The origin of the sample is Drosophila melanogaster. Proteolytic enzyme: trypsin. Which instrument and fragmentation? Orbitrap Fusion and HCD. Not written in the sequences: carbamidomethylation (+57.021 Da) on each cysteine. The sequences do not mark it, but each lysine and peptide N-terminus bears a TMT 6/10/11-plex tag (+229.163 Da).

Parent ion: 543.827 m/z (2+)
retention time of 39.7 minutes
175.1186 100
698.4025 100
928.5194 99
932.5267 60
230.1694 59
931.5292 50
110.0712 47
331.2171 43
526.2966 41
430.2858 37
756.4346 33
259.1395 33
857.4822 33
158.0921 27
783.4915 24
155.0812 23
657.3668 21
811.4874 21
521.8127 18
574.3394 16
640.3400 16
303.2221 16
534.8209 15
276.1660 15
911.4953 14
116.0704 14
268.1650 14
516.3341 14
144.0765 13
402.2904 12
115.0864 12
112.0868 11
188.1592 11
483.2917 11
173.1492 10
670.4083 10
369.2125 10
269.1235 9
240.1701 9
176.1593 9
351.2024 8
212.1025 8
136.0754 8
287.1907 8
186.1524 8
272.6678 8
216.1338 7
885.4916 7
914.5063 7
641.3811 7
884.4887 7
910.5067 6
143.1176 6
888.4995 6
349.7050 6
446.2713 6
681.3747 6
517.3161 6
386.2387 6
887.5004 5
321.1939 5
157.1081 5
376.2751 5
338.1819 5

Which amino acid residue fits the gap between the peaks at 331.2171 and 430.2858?
The two peaks differ by 99.0687; this matches valine (V), residue mass 99.0684.

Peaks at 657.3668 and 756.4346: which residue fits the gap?
gap=99.0678; residue=valine (V); residue mass=99.0684

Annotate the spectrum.
y1 +R at 175.1186, y2 +T at 276.1660, y4 +GI at 446.2713, y6 +NP at 657.3668, y7 +V at 756.4346, b1 +T at 331.2171, b2 +V at 430.2858, b4 +NP at 641.3811, b5 +G at 698.4025, b6 +I at 811.4874, y1-H2O at 157.1081, y1-NH3 at 158.0921, y2-NH3 at 259.1395, y5-NH3 at 526.2966, y6-NH3 at 640.3400, b5-NH3 at 681.3747, a1 at 303.2221, a2 at 402.2904, a3 at 516.3341, a5 at 670.4083, a6 at 783.4915, parent-H2O++ at 534.8209, internal PG at 155.0812, internal NP at 212.1025, internal PGI at 268.1650, internal NPG at 269.1235, internal PGIT at 369.2125, imm(R-NH3) at 112.0868, whole tag at 230.1694

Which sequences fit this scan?
TVNPGITR
Posterior probability: 95%

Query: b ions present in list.
b1, b2, b4, b5 and b6.

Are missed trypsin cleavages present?
Missed cleavages: none.